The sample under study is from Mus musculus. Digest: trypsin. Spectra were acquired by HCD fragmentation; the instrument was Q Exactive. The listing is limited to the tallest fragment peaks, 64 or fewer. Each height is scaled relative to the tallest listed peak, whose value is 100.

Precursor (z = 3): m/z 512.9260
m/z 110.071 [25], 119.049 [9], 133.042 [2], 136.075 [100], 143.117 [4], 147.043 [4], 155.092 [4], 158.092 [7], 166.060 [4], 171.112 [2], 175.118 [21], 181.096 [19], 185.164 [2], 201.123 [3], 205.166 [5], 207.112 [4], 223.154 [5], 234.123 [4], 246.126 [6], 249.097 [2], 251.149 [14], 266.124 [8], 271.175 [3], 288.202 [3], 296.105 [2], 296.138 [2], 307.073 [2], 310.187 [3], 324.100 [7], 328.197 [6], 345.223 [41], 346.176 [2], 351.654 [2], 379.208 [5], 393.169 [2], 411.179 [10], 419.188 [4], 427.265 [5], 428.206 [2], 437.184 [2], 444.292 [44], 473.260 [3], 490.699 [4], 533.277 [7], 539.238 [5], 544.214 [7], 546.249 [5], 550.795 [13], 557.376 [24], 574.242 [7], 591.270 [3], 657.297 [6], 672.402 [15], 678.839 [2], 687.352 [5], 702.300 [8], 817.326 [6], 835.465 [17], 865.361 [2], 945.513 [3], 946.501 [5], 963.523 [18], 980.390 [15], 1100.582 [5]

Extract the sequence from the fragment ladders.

The precursor sits at m/z 512.9260 with charge 3+, so the neutral mass is 1535.756 Da.

y series, reading in from the C-terminus, initial value water plus a proton (19.018):
y1 175.118: +156.100 = R
y2 288.202: +113.084 = L/I
y3 345.223: +57.021 = G
y4 444.292: +99.069 = V
y5 557.376: +113.084 = L/I
y6 672.402: +115.026 = a gap consistent with D
y7 835.465: +163.063 = Y
y8 963.523: +128.058 = Q
y9 1100.582: +137.059 = H
Delta (MH+ - last y): 436.18 = a gap, left open

Starting from a proton (1.007), the b series reads from the N-terminus:
b2 324.100: +323.093 = possibly C(+57.02) + Y (order not shown)
b3 437.184: +113.084 = L/I
b4 574.242: +137.058 = H
b5 702.300: +128.058 = Q
b6 865.361: +163.061 = Y
b7 980.390: +115.029 = a gap consistent with D

From these steps alone: [323.093 Da]LHQY[115.029 Da]LVGLR. L = Leu or Ile.

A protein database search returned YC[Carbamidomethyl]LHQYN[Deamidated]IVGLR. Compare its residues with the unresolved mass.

323.093 Da is YC[Carbamidomethyl], whose residues add up to 323.094.
115.029 Da is N[Deamidated], whose residues add up to 115.027.
Total: 1535.755 Da calculated, 1535.756 Da from the precursor.

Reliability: 99%
What each peak is: H immonium at 110.071; C(cam) immonium at 133.042; Y immonium at 136.075; internal GL-CO at 143.117; y1-NH3 at 158.092; internal GL at 171.112; y1 at 175.118; internal LH-CO at 223.154; internal LH at 251.149; internal HQ at 266.124; y2-NH3 at 271.175; y2 at 288.202; a2 at 296.105; b2 at 324.100; y3-NH3 at 328.197; y3 at 345.223; b5(2+) at 351.654; internal LHQ at 379.208; internal C[Carbamidomethyl]LH at 411.179; y4-NH3 at 427.265; b3 at 437.184; y4 at 444.292; b7(2+) at 490.699; internal C[Carbamidomethyl]LHQ at 539.238; internal HQYN[Deamidated] at 544.214; a4 at 546.249; y9(2+) at 550.795; y5 at 557.376; b4 at 574.242; y6 at 672.402; y11-NH3(2+) at 678.839; y11(2+) at 687.352; b5 at 702.300; y7 at 835.465; b6 at 865.361; y8-NH3 at 946.501; y8 at 963.523; b7 at 980.390; y9 at 1100.582